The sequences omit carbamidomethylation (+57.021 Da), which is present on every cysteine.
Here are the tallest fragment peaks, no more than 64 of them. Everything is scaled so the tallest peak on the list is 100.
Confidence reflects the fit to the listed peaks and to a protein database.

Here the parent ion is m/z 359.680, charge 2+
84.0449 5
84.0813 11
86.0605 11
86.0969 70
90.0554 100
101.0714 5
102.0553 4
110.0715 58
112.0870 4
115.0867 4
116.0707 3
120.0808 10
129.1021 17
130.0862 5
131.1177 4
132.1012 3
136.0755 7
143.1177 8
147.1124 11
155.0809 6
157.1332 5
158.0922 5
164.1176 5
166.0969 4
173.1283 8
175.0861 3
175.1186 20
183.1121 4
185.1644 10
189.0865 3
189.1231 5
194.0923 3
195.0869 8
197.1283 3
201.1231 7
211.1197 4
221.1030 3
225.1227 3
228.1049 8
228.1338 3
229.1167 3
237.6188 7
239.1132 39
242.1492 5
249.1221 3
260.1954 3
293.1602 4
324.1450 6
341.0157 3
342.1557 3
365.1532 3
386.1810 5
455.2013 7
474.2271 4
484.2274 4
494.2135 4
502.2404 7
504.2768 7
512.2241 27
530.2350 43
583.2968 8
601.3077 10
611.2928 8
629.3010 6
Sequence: HTFSGVA
Confidence in the match: 80%
Alternative assignments: anything else 20%
Observed mass: 717.345 Da
Peak labels: y1 = 90.0554; Imm-H = 110.0715; Imm-F = 120.0808; y2 = 189.1231; a2 = 211.1197; b2-H2O = 221.1030; b4-H2O^2 = 228.1049; y3-H2O = 228.1338; b2 = 239.1132; internal TF = 249.1221; b3 = 386.1810; b4-H2O = 455.2013; a5 = 502.2404; b5-H2O = 512.2241; b5 = 530.2350; a6 = 601.3077; b6-H2O = 611.2928; b6 = 629.3010

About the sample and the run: The sample: material: bone. Enzymatic digestion was performed using trypsin. The mass spectrometer used for acquisition was Q Exactive Plus.